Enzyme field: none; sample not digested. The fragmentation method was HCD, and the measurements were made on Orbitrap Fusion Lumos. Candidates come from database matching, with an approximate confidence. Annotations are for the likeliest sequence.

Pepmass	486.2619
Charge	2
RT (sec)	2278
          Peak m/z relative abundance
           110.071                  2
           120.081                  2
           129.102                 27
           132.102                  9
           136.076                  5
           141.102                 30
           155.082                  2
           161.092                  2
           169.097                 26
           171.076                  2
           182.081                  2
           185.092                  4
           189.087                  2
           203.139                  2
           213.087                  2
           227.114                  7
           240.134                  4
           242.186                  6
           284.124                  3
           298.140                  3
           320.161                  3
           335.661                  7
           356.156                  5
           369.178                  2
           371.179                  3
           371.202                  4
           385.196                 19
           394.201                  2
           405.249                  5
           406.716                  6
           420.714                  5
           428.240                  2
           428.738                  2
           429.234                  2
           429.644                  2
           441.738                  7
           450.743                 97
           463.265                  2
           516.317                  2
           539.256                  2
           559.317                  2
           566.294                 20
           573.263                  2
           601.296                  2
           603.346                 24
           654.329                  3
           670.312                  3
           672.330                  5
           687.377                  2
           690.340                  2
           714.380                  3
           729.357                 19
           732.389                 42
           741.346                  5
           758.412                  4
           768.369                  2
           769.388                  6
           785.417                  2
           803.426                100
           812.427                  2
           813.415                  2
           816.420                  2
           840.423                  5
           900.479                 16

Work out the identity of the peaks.
mz,ion
132.102,y1
141.102,a2
169.097,b2
240.134,b3
298.140,int(PAE)
369.178,b4
371.179,b7²⁺
420.714,b8²⁺
441.738,y8-H2O²⁺
450.743,y8²⁺
516.317,y4
603.346,y5
670.312,int(PAESRE)
714.380,y6-H2O
732.389,y6
741.346,b7
785.417,y7-H2O
803.426,y7
812.427,a8
840.423,b8
900.479,y8

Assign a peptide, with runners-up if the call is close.
APAESREVL
Probability correct: 99%

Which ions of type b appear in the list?
b2, b3, b4, b7 and b8.

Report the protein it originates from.
Protocadherin-12 (PCDH12, Q9NPG4), residues 834 to 842.